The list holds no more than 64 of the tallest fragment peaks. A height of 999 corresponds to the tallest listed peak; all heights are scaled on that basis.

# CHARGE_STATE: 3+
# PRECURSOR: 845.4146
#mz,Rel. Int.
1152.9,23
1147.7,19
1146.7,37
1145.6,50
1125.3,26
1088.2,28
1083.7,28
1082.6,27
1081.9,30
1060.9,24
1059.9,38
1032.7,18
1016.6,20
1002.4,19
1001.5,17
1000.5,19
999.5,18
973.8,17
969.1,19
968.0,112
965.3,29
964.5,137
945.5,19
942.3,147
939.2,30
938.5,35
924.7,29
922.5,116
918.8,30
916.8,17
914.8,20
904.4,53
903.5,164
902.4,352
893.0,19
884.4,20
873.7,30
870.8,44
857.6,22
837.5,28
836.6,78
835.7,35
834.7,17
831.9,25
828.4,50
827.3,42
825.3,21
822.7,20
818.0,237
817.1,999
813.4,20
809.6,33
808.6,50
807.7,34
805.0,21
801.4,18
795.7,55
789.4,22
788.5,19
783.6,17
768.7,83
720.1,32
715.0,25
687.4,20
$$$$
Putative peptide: TGKDEEEIPPPPVEAEEVNTEPK, fairly high
Modifications: none; Elemental formula: C109H172N26O43; Precursor error: +5.8 ppm; Share of listed intensity explained: 44%; Neutral mass: 2533.222 Da
Ions assigned: 687.4: y6+; 1145.6: y10+; 768.7: y14++; 817.1: y15++; 789.4: b7+; 902.4: b8+; 903.5: b8+ 13C; 1146.7: y10+ 13C

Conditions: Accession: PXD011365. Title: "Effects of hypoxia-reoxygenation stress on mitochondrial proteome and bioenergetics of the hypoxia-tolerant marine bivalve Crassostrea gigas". The sample under study is from Magallana gigas. Experimental condition: material: gill mitochondria; extract: phosphoprotein-enriched mitochondrial proteins. The proteins had been digested by trypsin. Fragment masses are of low resolution, good to about 0.5 m/z.